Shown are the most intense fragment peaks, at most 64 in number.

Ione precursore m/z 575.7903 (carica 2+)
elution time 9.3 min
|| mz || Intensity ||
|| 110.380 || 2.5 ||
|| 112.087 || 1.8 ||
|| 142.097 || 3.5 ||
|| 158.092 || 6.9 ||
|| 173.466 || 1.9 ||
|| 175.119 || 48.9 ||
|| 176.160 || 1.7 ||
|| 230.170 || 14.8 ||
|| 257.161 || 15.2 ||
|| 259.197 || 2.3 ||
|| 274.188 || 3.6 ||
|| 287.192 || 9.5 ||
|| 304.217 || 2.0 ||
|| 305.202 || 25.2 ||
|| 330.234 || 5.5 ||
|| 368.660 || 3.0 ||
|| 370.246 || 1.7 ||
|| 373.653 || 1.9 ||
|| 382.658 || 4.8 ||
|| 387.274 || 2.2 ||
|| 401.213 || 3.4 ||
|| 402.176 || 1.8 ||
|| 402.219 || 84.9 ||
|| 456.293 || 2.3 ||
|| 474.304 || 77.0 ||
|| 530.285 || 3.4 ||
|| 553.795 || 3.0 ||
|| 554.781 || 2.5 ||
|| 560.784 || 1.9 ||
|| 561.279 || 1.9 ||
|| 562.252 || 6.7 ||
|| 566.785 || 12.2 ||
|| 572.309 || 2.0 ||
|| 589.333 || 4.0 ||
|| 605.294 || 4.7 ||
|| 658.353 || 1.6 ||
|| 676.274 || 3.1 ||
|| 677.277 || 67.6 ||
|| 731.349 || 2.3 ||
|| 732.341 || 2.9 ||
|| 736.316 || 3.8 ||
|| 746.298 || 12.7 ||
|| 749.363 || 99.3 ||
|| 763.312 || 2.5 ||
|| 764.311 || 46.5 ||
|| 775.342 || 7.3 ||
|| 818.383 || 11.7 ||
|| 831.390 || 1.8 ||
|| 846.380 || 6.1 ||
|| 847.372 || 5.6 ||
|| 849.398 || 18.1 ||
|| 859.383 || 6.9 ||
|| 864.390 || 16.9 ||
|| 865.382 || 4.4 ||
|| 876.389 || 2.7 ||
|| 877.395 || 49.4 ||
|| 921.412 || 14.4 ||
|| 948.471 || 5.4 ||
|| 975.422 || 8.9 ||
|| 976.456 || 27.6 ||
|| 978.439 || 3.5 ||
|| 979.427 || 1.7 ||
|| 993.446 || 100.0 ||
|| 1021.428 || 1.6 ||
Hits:
- (+229.16)-GN(+0.98)C(+57.02)DSIVR (99%)
Formula: C43[13C]4H80N13[15N]O17S; Monoisotopic mass: 1149.5651 Da; Mass error: +0.8 ppm; Backbone bonds with an ion: 7 of 7; Residues the ladder does not order: none
Explained peaks: 112.09 [imm(R-NH3)], 158.09 [y1-NH3], 175.12 [y1], 230.17 [tag ion], 257.16 [y2-NH3], 259.20 [a1], 274.19 [y2], 287.19 [b1], 370.25 [y3-NH3], 387.27 [y3], 402.22 [b2], 456.29 [y4-H2O], 474.30 [y4], 562.25 [b3], 566.79 [precursor-H2O++], 572.31 [y5-NH3], 589.33 [y5], 677.28 [b4], 731.35 [y6-H2O], 732.34 [y6-NH3], 736.32 [a5], 746.30 [b5-H2O], 749.36 [y6], 764.31 [b5], 846.38 [y7-H2O], 849.40 [a6], 859.38 [b6-H2O], 864.39 [y7], 877.40 [b6], 948.47 [a7], 976.46 [b7]

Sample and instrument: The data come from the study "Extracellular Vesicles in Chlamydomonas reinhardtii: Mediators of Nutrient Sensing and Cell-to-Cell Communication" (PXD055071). Sample source (organism): Chlamydomonas reinhardtii. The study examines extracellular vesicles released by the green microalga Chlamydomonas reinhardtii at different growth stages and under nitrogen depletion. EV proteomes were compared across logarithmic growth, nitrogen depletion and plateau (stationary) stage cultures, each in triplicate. Sample details: material: extracellular vesicles from culture medium. Enzyme used for proteolysis: trypsin. Spectra were recorded on Orbitrap Fusion using HCD fragmentation.